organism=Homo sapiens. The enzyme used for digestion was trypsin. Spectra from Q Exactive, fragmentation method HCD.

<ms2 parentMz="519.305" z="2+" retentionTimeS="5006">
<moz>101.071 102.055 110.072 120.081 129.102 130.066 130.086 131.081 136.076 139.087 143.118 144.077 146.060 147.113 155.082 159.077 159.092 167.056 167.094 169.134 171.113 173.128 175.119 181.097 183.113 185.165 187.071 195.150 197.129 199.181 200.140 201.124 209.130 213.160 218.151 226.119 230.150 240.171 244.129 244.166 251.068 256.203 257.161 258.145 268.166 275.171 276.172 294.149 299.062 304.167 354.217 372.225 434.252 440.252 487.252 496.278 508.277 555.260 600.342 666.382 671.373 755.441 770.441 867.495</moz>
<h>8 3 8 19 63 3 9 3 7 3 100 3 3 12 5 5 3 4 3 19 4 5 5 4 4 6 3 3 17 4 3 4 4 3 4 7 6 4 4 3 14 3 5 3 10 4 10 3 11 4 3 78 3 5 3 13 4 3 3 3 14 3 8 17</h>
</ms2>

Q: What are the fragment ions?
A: 147.113 = y1+, 218.151 = y2+, 275.171 = y3+, 372.225 = y4+, 487.252 = y5+, 244.129 = y5++, 600.342 = y6+, 671.373 = y7+, 770.441 = y8+, 867.495 = y9+, 434.252 = y9++, 171.113 = b1+, 268.166 = b2+, 666.382 = b6+, 129.102 = y1-H2O+, 130.086 = y1-NH3+, 200.140 = y2-H2O+, 201.124 = y2-NH3+, 257.161 = y3-H2O+, 258.145 = y3-NH3+, 354.217 = y4-H2O+, 143.118 = a1+, 240.171 = a2+, 155.082 = int. PG, 169.134 = int. PV-CO, 197.129 = int. PV, 226.119 = int. PGA, 496.278 = int. PVALD

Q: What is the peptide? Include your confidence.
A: [+57.0215]-LPVALDPGAK (90%)